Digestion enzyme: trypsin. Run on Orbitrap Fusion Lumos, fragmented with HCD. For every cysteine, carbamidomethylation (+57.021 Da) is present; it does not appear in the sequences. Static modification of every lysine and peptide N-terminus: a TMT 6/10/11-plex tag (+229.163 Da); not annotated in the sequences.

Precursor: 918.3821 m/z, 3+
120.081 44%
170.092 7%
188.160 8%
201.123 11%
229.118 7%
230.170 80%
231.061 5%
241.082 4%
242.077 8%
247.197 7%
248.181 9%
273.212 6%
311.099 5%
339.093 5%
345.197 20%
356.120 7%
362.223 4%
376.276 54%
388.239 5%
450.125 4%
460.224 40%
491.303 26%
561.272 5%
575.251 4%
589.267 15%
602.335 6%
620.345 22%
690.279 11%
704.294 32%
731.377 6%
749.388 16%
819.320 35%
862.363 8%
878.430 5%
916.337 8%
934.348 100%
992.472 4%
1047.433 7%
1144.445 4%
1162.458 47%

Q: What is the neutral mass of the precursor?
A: Neutral mass: 2752.124 Da; formula: (m/z − 1.00728) × 3.

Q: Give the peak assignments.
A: 376.28 -> y1+ +K, 491.30 -> y2+ +D, 620.35 -> y3+ +E, 749.39 -> y4+ +E, 878.43 -> y5+ +E, 992.47 -> y6+ +N, 345.20 -> b1+ +D, 460.22 -> b2+ +D, 589.27 -> b3+ +E, 704.29 -> b4+ +D, 819.32 -> b5+ +D, 934.35 -> b6+ +D, 1047.43 -> b7+ +I, 1162.46 -> b8+ +D, 602.34 -> y3-H2O+, 731.38 -> y4-H2O+, 916.34 -> b6-H2O+, 1144.45 -> b8-H2O+, 561.27 -> a3+, 201.12 -> int. DI-CO, 229.12 -> int. DI, 231.06 -> int. DD, 120.08 -> imm. F, 230.17 -> cleaved tag

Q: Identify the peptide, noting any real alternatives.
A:
* DDEDDDIDLFGS[Phospho]DNEEEDK (firm, 99%)